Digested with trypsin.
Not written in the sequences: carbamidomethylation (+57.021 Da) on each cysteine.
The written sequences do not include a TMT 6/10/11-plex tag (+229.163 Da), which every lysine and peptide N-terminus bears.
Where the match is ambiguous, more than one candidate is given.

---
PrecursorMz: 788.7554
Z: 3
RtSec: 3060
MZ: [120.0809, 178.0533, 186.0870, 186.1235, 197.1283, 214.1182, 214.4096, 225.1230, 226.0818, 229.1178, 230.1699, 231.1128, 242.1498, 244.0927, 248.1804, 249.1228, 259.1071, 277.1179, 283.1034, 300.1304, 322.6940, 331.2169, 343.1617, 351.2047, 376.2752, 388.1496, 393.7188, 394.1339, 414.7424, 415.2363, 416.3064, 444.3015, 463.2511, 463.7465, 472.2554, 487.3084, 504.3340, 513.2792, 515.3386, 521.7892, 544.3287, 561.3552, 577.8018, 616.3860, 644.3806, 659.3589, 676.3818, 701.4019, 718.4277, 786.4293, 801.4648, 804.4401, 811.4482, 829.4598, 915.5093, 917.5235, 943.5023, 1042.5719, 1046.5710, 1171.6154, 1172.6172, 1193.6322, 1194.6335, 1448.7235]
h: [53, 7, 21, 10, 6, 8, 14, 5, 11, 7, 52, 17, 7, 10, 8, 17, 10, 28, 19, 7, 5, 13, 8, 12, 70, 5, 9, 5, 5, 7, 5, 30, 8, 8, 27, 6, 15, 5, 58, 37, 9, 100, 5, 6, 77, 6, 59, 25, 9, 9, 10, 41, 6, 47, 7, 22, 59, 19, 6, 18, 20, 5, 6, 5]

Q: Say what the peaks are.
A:
- y3, 561.3552
- b4, 644.3806
- y1, 376.2752
- b7, 943.5023
- y4, 676.3818
- b3, 515.3386
- F immonium, 120.0809
- whole tag, 230.1699
- b6, 829.4598
- y5, 804.4401
- b2, 444.3015
- EF internal, 277.1179
- b5, 701.4019
- y6, 917.5235
- GQ internal, 186.0870
- b9+i, 1172.6172
- b8, 1042.5719
- b9, 1171.6154
- EF-CO internal, 249.1228
- y2, 504.3340
- b1, 331.2169
- a6, 801.4648
- EF-H2O internal, 259.1071
- NV-CO internal, 186.1235
- QD internal, 244.0927
- y5-H2O, 786.4293
- y3-NH3, 544.3287
- y5-H2O(2+), 393.7188
- NV internal, 214.1182
- NVE internal, 343.1617
- IQ internal, 242.1498
- a7, 915.5093
- VE internal, 229.1178
- GQN internal, 300.1304
- y7, 1046.5710
- y2-NH3, 487.3084
- y8+i, 1194.6335
- y4-NH3, 659.3589
- b6-H2O, 811.4482
- a4, 616.3860
- y8, 1193.6322
- a2, 416.3064

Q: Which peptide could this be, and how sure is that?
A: TLAEGQNVEFEIQDGQK (prob. 99%)

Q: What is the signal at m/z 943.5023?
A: The peak at m/z 943.5023 is b7: the first 7 residues (TLAEGQN), charge 1+.

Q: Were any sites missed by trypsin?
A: No missed sites.

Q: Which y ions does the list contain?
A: y1, y2, y3, y4, y5, y6, y7 and y8.